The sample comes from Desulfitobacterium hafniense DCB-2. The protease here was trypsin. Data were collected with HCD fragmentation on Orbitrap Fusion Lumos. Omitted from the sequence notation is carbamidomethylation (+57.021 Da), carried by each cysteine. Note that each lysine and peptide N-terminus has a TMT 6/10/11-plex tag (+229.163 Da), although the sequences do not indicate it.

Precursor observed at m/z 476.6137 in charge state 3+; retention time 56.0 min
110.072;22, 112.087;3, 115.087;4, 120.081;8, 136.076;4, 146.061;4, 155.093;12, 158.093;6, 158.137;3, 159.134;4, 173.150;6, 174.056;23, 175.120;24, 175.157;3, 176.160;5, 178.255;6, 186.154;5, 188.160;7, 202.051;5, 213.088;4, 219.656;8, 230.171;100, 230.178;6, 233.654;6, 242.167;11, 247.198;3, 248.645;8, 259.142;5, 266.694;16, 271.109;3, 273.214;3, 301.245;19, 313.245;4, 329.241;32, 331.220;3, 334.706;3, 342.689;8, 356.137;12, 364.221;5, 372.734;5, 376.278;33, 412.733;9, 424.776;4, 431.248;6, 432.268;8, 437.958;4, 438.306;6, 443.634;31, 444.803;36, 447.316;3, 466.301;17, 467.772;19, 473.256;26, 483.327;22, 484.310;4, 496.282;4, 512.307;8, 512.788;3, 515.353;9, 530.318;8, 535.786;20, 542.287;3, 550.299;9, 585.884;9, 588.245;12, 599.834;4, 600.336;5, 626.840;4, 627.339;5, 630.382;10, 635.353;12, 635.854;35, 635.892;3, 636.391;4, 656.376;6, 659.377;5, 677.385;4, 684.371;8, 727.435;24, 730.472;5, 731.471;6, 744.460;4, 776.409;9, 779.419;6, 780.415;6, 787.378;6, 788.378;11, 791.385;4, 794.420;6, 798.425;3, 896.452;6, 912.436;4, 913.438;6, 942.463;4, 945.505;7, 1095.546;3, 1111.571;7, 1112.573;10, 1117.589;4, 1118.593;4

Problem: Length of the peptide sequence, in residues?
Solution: 7 amino acid residues.

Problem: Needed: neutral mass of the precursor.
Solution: Result 1426.819 Da; calc: (m/z − 1.00728) × 3.

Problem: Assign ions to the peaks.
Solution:
376.278,y1+ +K
266.694,y2++ +R
744.460,y4+ +PD
372.734,y4++
550.299,y6++ +HW(diox)
329.241,b1+ +V
466.301,b2+ +H
233.654,b2++
684.371,b3+ +W(diox)
342.689,b3++
896.452,b5+ +PD
515.353,y2-NH3+
630.382,y3-NH3+
727.435,y4-NH3+
364.221,y4-NH3++
945.505,y5-NH3+
473.256,y5-NH3++
301.245,a1+
438.306,a2+
656.376,a3+
110.072,imm H
112.087,imm R-NH3
230.171,tag ion

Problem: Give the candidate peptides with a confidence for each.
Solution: VHW(diox)PDRK
Chance of being right: 90%

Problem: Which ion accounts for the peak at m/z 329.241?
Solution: At m/z 329.241 the ion is b1+, which denotes the first residue (V), charge 1+.

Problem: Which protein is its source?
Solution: Protein translocase subunit SecE (secE, B8G1U8), residues 30 to 36.